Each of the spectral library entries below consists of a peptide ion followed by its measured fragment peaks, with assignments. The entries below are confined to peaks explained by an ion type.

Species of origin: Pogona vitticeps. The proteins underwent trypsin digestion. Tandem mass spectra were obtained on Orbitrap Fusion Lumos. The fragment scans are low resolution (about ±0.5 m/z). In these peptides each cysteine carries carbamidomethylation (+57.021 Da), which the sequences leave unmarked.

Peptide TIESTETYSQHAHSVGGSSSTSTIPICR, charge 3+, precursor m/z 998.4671
187.13	36	a_2
215.06	19	b_2
545.34	38	y_4
743.55	18	b_13^2
823.74	25	y_16^2
827.44	18	b_15-18^2
846.44	19	y_7
927.36	57	y_18^2 or y_26^3
947.42	29	y_8
1034.55	47	y_9
1116.76	54	y_21^2
1167.27	58	y_22^2
1231.82	51	y_23^2
1322.65	62	y_13
1325.90	72	y_25^2
1390.47	100	y_26^2
1421.77	20	y_14
1508.66	36	y_15
1645.87	35	y_16
Confidence: near certain